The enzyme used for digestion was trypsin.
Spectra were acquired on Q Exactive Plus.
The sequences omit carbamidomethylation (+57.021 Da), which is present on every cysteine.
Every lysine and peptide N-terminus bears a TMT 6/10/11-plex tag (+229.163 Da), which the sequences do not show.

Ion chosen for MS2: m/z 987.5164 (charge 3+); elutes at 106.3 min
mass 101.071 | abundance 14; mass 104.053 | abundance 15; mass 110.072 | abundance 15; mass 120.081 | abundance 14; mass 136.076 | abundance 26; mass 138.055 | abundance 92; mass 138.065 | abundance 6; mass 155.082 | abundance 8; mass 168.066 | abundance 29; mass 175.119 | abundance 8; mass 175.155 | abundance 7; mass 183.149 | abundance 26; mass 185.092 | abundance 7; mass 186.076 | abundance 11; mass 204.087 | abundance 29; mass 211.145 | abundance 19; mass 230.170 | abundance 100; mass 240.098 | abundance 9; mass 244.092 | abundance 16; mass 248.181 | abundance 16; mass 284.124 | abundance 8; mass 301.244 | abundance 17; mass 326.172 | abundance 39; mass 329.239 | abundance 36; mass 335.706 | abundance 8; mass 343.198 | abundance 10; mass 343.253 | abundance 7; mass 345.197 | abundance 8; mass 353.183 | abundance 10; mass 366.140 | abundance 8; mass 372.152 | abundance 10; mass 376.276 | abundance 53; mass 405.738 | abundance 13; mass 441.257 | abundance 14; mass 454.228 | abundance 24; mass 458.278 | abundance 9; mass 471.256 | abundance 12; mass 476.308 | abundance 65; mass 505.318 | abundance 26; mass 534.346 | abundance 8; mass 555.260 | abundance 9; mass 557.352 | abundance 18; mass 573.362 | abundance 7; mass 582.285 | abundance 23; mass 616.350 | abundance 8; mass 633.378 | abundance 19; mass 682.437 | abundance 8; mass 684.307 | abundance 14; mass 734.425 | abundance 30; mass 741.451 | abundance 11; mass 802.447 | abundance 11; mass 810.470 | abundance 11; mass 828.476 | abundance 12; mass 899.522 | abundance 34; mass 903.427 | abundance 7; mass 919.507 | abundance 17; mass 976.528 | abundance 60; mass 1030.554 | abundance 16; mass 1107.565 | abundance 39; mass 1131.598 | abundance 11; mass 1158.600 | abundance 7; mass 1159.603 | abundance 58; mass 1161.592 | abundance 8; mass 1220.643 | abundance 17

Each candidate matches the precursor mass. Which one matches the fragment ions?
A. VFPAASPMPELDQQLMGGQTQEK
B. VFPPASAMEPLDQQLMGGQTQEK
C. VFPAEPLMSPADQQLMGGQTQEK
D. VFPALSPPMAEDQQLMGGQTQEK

Option: B; peptide: VFPPASAMEPLDQQLMGGQTQEK.

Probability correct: 0.99
Assigned peaks:
| m/z | ion |
|---|---|
| 230.170 | intact tag |
| 476.308 | b2 |
| 976.528 | y7 |
| 1159.603 | b9 |
| 376.276 | y1 |
| 326.172 | int. PLD |
| 1107.565 | y8 |
| 329.239 | b1 |
| 899.522 | b7 |
| 734.425 | y4 |
| 505.318 | y2 |
| 183.149 | int. PL-CO |
| 454.228 | int. PLDQ |
| 582.285 | int. PLDQQ |
| 633.378 | y3 |
| 211.145 | int. PL |
| 919.507 | y6 |
| 1220.643 | y9 |
| 301.244 | a1 |
| 1030.554 | b8 |
| 244.092 | int. DQ |
| 104.053 | M immonium |
| 101.071 | Q immonium |
| 120.081 | F immonium |
| 828.476 | b6 |
| 741.451 | b5 |
| 810.470 | b6-H2O |
| 353.183 | int. PPAS |
| 372.152 | int. DQQ |
| 555.260 | int. PPASAM |
| 616.350 | y3-NH3 |
| 573.362 | b3 |